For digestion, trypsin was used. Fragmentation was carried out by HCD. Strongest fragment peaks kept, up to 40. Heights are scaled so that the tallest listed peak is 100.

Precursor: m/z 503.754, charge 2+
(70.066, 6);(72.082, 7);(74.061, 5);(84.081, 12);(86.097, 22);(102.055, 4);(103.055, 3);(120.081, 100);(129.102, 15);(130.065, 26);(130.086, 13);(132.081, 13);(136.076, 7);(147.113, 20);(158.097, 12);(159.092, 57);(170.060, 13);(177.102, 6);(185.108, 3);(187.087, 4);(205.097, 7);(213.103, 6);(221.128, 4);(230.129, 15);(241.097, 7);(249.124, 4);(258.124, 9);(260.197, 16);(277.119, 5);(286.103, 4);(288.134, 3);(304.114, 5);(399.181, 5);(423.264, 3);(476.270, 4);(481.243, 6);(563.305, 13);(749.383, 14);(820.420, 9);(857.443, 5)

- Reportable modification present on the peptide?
  No, none.

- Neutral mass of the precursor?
  1005.493 Da, where the mass equals 2 times (m/z − 1.00728).

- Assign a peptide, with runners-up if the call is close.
  WAWSSEIK (99%)

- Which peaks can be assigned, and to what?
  {"K-NH3 immonium": 84.08, "L/I immonium": 86.10, "E immonium": 102.06, "y1-H2O": 129.10, "y1-NH3": 130.09, "y1": 147.11, "W immonium": 159.09, "a2": 230.13, "b2": 258.12, "y2": 260.20, "internal-SSE-H2O": 286.10, "internal-SSE": 304.11, "y4": 476.27, "y5": 563.31, "y6": 749.38, "y7": 820.42}

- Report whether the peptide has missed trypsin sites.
  Count: 0.

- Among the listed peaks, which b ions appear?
  b2.

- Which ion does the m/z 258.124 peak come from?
  You are looking at b2 at m/z 258.124, which corresponds to the first 2 residues (WA), charge 1+.

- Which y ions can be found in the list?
  y1, y2, y4, y5, y6 and y7.